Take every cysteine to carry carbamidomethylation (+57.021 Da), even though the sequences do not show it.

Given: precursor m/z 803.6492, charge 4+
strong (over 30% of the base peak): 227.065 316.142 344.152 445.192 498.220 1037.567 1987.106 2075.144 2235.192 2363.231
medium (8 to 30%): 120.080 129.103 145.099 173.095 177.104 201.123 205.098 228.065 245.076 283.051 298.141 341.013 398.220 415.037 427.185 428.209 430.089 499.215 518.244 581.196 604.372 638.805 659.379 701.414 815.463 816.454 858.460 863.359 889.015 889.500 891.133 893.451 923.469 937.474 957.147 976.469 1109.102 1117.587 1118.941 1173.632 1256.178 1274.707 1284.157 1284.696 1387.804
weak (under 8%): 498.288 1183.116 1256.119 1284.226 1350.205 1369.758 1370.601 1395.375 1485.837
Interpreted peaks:
y5+	604.372
y11+	1274.707
y12+	1387.804
y14++	815.463
y17+	1987.106
y18++	1037.567
y19++	1117.587
y20+	2363.231
y22++	1284.157
b2+	245.076
b3+	344.152
b4+	445.192
y1-H2O+	129.103
y12-H2O+	1369.758
b2-H2O+	227.065
b4-H2O+	427.185
b5-H2O+	498.220
GF-CO internal	177.104
VT internal	201.123
GF internal	205.098
F immonium	120.080
Assignment: [Acetyl]-SDVTAEGFECSPIFELLNEALKDESLKK [0.90]
Molecular formula: C141H223N33O50S | Theoretical neutral mass: 3210.5642 Da | Precursor error: +1.1 ppm | Cleavages seen: 12 of 27 | Measured neutral mass: 3210.568 Da | Order taken from the database: S1-D2, A5-E6, G7-F8, P12-F14, E15-L16, N18-D23, E24-K28

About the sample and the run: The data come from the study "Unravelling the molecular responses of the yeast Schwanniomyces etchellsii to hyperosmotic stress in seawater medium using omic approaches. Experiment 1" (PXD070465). The sample: organism: Schwanniomyces etchellsii; strain: CECT 11406; material: yeast cells. The digestion used trypsin. The mass spectrometer used for acquisition was TripleTOF 6600+.